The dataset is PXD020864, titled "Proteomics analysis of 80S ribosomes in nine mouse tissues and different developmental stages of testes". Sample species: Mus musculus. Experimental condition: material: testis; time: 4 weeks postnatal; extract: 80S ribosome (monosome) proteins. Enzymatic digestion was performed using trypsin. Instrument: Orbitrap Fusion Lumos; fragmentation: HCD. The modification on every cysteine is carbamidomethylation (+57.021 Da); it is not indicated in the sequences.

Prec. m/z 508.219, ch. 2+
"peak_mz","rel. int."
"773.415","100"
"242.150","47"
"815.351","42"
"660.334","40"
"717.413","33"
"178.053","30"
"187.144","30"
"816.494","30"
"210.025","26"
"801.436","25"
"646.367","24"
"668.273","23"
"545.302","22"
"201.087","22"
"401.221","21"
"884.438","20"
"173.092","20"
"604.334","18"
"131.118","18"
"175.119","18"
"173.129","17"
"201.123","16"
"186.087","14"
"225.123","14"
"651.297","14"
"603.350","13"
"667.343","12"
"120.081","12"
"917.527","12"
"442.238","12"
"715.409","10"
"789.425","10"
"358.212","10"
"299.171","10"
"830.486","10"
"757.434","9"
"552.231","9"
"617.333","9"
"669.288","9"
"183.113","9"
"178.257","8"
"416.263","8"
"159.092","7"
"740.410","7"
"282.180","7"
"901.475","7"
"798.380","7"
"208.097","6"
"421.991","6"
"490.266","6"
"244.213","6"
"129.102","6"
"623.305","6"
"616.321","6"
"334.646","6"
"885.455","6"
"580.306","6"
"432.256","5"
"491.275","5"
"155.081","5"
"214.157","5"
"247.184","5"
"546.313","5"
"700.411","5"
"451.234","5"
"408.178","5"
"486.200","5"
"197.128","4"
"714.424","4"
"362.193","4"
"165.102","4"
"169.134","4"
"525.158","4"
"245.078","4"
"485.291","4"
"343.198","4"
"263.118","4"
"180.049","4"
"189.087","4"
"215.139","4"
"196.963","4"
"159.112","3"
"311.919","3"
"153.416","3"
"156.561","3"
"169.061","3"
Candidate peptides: {"AEFCGFER": "90%"}
Modified residues: only the fixed ones; Elemental formula: C44H62N12O14S; Share of listed intensity explained: 14%; Bond coverage: 4 of 7; Protein: Cation channel sperm-associated auxiliary subunit beta (Catsperb, A2RTF1); Organism: Mus musculus; Neutral mass: 1014.423 Da
Assigned peaks: 120.081: imm F; 173.092: a2; 175.119: y1; 201.087: b2; 334.646: y5 2+; 408.178: y6 2+; 451.234: y3; 668.273: y5; 815.351: y6
Probable co-eluting peptide: LQIDEQLR (2+), giving 242.150: b2; 416.263: y3; 545.302: y4; 660.334: y5; 773.415: y6; 901.475: y7